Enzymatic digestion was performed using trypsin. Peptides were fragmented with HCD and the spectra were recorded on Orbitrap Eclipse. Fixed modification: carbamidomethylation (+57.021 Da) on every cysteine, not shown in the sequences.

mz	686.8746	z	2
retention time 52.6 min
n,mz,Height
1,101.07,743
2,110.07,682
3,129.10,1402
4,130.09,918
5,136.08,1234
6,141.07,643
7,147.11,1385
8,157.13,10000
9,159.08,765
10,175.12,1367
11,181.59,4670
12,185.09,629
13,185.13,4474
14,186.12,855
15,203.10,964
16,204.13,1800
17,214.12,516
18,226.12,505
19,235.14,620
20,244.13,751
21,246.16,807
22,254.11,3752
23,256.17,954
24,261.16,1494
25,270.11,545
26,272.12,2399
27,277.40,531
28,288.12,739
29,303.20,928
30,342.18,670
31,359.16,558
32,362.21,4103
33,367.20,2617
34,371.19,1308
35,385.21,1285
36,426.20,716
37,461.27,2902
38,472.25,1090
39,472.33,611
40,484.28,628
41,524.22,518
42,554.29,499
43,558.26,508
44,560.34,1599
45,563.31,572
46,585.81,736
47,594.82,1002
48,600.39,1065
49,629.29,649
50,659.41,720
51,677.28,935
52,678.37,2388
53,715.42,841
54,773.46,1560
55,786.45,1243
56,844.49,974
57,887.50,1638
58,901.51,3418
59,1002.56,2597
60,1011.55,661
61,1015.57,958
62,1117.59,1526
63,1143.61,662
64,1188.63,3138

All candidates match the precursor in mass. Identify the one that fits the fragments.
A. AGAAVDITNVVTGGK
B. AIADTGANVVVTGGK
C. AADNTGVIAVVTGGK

Option B. b and y ions matched: 7 for A, 18 for B and 8 for C.

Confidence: 99%
Peak labels:
  157.13 a2
  185.13 b2
  362.21 y4
  901.51 y10
  1188.63 y13
  461.27 y5
  1002.56 y11
  678.37 p-NH3^2
  204.13 y2
  560.34 y6
  773.46 y8
  1117.59 y12
  261.16 y3
  129.10 y1-H2O
  147.11 y1
  371.19 b4
  594.82 y13^2
  844.49 y9
  256.17 b3
  130.09 y1-NH3
  186.12 y2-H2O
  159.08 internal-TG
  244.13 y3-NH3
  288.12 internal-ADT
  585.81 y13-H2O^2
  659.41 y7
  342.18 internal-GANV
  1011.55 b11
  141.07 internal-TG-H2O
  270.11 internal-ADT-H2O
  214.12 internal-NV
Probable co-eluting peptide: TEQQTADQLLAR [z=2] - y1 175.12, y2 246.16, b3 359.16, y4 472.33, y5 600.39, y7 786.45, y8 887.50, y10 1143.61